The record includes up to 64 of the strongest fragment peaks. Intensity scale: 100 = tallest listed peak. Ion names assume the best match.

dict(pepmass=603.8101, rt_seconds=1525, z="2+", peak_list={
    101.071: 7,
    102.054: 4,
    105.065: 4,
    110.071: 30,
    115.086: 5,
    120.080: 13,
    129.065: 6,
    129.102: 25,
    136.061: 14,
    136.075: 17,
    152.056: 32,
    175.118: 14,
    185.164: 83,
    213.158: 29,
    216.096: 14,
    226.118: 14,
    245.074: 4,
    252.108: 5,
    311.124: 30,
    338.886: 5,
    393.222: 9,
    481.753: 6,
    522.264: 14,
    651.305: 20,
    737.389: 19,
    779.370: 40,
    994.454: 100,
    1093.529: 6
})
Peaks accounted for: 175.12 -> y1 +R | 393.22 -> y3 +AF | 522.26 -> y4 +E | 651.31 -> y5 +E | 779.37 -> y6 +Q | 994.45 -> y8 +SQ | 1093.53 -> y9 +V | 213.16 -> b2 +LV | 185.16 -> a2 | 216.10 -> int SQ | 101.07 -> imm Q | 102.05 -> imm E | 120.08 -> imm F
Candidates, best first:
  LVSQQEEAFR | secure, 99%
Modified residues: none
Elemental formula: C52H83N15O18
Intensity explained: 62%
Bond coverage: 7 of 9
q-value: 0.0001
Protein: Protein translocase subunit SecD (secD, Q9KTY7)
Location: 146-155
Precursor neutral mass: 1205.606 Da
Order not shown by the fragments: S3-Q4, A8-F9

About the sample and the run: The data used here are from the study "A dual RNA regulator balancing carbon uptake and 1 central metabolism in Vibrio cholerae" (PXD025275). Sample: Vibrio cholerae O1 biovar El Tor str. N16961. Anti-FLAG co-immunoprecipitation from mid-log LB cultures; SP3 cleanup, reduction, alkylation, trypsin digestion; nanoLC on Acclaim PepMap C18 (50 cm) coupled to Q Exactive Plus; Proteome Discoverer SequestHT search. Sample conditions: material: cell lysate immunoprecipitate; genotype: wild type with SPA-tagged vcdP over-expression plasmid; treatment: anti-FLAG pull-down; medium: LB; time: mid-log phase. The peptides come from proteins digested with trypsin. Measured on Q Exactive Plus (HCD).